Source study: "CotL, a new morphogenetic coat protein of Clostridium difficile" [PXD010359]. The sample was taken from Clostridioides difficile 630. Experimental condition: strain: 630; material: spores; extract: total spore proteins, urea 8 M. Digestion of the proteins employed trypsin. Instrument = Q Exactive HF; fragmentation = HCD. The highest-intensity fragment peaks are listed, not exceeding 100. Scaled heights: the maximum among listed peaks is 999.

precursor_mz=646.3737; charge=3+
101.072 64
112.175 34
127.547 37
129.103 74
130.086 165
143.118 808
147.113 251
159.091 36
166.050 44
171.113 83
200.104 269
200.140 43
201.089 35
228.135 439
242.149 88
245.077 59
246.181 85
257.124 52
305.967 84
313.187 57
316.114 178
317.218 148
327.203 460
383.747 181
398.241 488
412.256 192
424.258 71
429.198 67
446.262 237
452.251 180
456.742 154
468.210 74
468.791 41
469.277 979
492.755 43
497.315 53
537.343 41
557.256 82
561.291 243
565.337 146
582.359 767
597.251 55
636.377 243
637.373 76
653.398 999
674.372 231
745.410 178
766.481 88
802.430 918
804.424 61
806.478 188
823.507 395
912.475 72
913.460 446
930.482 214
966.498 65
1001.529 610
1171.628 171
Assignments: 147.113 [y1]; 246.181 [y2]; 317.218 [y3]; 446.262 [y4]; 561.291 [y5]; 674.372 [y6]; 745.410 [y7]; 802.430 [y8]; 930.482 [y9]; 1001.529 [y10]; 1171.628 [y12]; 171.113 [b1]; 228.135 [b2]; 327.203 [b3]; 398.241 [b4]; 469.277 [b5]; 582.359 [b6]; 653.398 [b7]; 766.481 [b8]; 823.507 [b9]; 129.103 [y1-H2O]; 130.086 [y1-NH3]; 912.475 [y9-H2O]; 913.460 [y9-NH3]; 456.742 [y9-H2O^2]; 492.755 [y10-NH3^2]; 143.118 [a1]; 200.140 [a2]; 200.104 [int AQ]; 201.089 [int EA]; 242.149 [int VAA]; 245.077 [int DE]; 257.124 [int AQG]; 313.187 [int IAQ]; 316.114 [int DEA]; 429.198 [int ALDE]; 101.072 [Q immonium]
Peptide candidates:
* [+57.0215]-IGVAALALGIAQGALDEAVK	strong, 85%
Mods: carbamidomethylation on the N-terminus
Chemical formula: C86H149N23O27
Share of listed intensity explained: 84%
Backbone bonds with an ion: 19 of 19
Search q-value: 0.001
Protein match: Acyl-CoA dehydrogenase, short-chain specific (acdB, Q188I5)
Position in protein: 242-261
Taxon: Clostridioides difficile
Observed mass: 1936.099 Da